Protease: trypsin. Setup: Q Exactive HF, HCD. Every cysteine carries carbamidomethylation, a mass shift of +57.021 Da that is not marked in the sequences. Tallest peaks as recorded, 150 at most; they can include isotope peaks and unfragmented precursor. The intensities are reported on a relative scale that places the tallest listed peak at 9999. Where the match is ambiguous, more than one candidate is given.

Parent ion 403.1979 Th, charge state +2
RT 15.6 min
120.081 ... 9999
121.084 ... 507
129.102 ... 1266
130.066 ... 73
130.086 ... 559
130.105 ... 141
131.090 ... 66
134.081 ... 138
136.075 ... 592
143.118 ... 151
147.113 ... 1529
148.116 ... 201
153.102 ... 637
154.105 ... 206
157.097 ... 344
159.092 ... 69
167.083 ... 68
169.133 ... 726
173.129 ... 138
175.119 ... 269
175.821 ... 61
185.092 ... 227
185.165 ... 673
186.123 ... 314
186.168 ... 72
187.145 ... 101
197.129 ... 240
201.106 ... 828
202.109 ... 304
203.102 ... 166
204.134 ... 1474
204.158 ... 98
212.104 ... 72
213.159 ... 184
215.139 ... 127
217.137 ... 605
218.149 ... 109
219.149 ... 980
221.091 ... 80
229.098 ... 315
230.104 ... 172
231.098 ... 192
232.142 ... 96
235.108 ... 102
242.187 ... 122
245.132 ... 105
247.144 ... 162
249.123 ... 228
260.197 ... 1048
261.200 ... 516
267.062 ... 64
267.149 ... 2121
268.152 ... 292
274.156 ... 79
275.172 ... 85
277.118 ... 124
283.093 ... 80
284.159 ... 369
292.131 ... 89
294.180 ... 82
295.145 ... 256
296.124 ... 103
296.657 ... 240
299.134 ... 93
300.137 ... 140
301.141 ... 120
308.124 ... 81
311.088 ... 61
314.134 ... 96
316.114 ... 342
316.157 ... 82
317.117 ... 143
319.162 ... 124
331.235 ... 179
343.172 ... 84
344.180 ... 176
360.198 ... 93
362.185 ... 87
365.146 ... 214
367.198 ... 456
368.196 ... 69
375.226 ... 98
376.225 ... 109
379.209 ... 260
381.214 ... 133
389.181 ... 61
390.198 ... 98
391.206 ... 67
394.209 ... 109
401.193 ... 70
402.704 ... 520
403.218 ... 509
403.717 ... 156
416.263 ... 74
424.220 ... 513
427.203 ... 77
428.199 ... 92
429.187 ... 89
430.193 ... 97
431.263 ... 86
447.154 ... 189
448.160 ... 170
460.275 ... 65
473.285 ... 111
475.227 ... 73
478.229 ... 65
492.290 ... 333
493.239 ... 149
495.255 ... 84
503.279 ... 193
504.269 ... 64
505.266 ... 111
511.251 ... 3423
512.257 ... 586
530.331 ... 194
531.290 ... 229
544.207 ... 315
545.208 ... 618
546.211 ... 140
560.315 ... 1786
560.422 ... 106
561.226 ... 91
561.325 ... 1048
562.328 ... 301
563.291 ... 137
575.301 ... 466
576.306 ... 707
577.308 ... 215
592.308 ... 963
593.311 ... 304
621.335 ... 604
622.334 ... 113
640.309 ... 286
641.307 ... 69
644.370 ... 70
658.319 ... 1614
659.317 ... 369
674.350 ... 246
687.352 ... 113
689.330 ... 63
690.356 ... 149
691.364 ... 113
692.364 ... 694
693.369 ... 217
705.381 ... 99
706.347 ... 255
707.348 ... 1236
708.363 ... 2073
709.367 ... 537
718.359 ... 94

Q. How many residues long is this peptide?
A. The peptide has 7 residues.

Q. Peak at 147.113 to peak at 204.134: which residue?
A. A gap of 57.021 fits glycine (G), residue mass 57.021.

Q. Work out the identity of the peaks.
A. [(147.113, "y1"), (204.134, "y2"), (367.198, "y3"), (424.220, "y4"), (511.251, "y5"), (658.319, "y6"), (295.145, "b2"), (129.102, "y1-18"), (130.086, "y1-17"), (186.123, "y2-18"), (493.239, "y5-18"), (640.309, "y6-18"), (267.149, "a2"), (221.091, "internal GY"), (235.108, "internal FS"), (292.131, "internal FSG"), (308.124, "internal SGY"), (365.146, "internal SGYG"), (120.081, "immonium F"), (136.075, "immonium Y"), (121.084, "immonium F 13C"), (130.105, "y1-18 13C"), (131.090, "y1-17 13C"), (148.116, "y1 13C"), (268.152, "a2 13C"), (512.257, "y5 13C"), (641.307, "y6-18 13C"), (659.317, "y6 13C")]

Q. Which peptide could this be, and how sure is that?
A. FFSGYGK
Estimated probability: 99%

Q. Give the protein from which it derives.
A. Lethal(3)malignant brain tumor-like protein 1 (SMAX5B_003279, A0A2U9C1A8), residues 21 to 27 (shared; other genes: 3).

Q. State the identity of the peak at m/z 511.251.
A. The signal at m/z 511.251 corresponds to y5, namely the last 5 residues (SGYGK), charge 1+.